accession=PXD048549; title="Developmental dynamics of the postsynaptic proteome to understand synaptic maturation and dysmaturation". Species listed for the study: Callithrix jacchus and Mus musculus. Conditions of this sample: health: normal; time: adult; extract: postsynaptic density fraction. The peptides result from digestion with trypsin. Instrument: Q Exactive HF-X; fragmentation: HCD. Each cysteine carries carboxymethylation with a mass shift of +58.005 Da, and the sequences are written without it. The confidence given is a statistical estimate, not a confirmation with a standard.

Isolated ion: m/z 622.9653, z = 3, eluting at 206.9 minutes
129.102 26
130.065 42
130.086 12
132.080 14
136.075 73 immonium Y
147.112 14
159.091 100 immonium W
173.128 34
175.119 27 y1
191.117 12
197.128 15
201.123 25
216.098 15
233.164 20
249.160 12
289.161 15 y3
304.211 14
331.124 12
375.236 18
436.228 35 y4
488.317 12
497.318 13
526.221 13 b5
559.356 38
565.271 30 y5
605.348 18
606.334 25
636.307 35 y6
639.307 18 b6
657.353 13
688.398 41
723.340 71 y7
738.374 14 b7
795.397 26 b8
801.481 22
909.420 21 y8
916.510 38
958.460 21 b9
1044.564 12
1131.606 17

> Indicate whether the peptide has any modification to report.
No, there is none to report.

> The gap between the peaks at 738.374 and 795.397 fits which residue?
Spacing 57.023 -> glycine (G), residue mass 57.021.

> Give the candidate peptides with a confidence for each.
TAHSELVGYWSAEFGGR (prob. 99%)
Apparently also in the isolation window: LSQDLEALLSR (2+, m/z 622.85): b2 201.123, y3 375.236, y4 488.317, y5 559.356, y6 688.398, y7 801.481, y8 916.510, y9 1044.564